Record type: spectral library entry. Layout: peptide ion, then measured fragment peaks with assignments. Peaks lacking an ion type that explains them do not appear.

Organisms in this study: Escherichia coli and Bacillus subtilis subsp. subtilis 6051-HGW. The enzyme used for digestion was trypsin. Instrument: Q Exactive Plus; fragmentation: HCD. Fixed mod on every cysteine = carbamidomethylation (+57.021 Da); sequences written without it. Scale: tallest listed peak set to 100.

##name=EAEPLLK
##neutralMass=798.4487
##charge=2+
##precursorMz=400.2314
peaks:
[70.066, 34.3] imm. P
[84.045, 37.8] imm. E-H2O
[84.082, 37.9] imm. K-NH3
[86.097, 56.5] imm. L/I
[102.056, 100.0] a1+
[129.103, 58.0] y1-H2O+
[130.087, 27.6] y1-NH3+
[147.113, 66.5] y1+
[173.093, 8.5] a2+
[183.077, 46.5] b2-H2O+
[183.150, 7.2] int. PL-CO
[201.088, 9.4] b2+
[211.145, 29.8] int. PL
[235.671, 12.7] y4++
[260.197, 53.5] y2+
[324.228, 13.2] int. PLL
[470.334, 88.3] y4+
Probability: 0.90

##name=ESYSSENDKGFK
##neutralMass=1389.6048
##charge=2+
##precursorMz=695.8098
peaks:
[129.102, 25.2] y1-H2O+
[130.086, 6.9] y1-NH3+
[136.076, 100.0] imm. Y
[147.113, 11.5] y1+
[189.087, 5.9] a2+
[199.071, 9.1] b2-H2O+
[217.082, 8.3] b2+
[223.108, 12.1] int. SY-CO
[251.102, 11.0] int. SY
[351.202, 10.1] y3+
[362.135, 9.2] b3-H2O+
[449.165, 4.1] b4-H2O+
[462.723, 3.6] y8++
[479.298, 9.7] y4+
[506.241, 11.1] y9++
[587.772, 15.2] y10++
[708.369, 9.4] y6+
[837.410, 10.2] y7+
[924.440, 23.5] y8+
[1011.471, 28.1] y9+
[1174.538, 5.9] y10+
Probability: 0.99

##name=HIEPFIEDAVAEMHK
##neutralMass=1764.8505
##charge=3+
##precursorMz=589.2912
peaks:
[129.102, 18.6] y1-H2O+
[143.118, 19.1] int. AV-CO
[147.113, 13.0] y1+
[171.113, 11.7] int. AV
[227.066, 12.2] int. ED-H2O
[245.075, 10.0] int. ED
[251.150, 16.9] b2+
[269.106, 10.0] int. MH
[284.173, 30.6] y2+
[300.156, 9.7] int. VAE
[316.114, 10.4] int. EDA
[362.182, 17.3] b3-H2O+
[380.194, 34.7] b3+
[415.214, 10.0] y3+
[477.245, 16.9] b4+
[544.254, 8.8] y4+
[596.323, 12.2] a5+
[615.291, 76.4] y5+
[624.315, 100.0] b5+
[714.365, 20.9] y6+
[737.403, 58.9] b6+
[785.408, 15.2] y7+
[1029.479, 40.2] y9+
[1052.501, 34.8] b9+
Probability: 0.99

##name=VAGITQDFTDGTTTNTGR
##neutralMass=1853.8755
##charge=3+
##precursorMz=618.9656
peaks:
[143.118, 78.2] a2+
[171.113, 61.5] b2+
[175.118, 27.0] y1+
[187.144, 19.9] int. IT-CO
[215.138, 25.6] int. IT
[217.081, 20.5] int. TD
[228.135, 77.4] b3+
[230.113, 68.0] int. TQ
[232.140, 9.5] y2+
[244.093, 10.9] int. QD
[254.150, 8.4] int. GIT-H2O
[272.160, 10.3] int. GIT
[313.223, 62.1] a4+
[341.218, 24.3] b4+
[345.140, 35.0] int. TQD
[447.231, 45.6] y4+
[548.278, 90.2] y5+
[649.326, 100.0] y6+
[685.356, 20.4] b7+
[750.375, 19.0] y7+
[789.388, 30.3] y8-H2O+
[807.392, 51.5] y8+
[904.408, 26.2] y9-H2O+
[922.420, 44.2] y9+
[1005.457, 11.3] y10-H2O+
[1023.480, 17.0] y10+
[1030.493, 21.9] b10-H2O+
[1267.548, 9.9] y12-H2O+
Probability: 0.99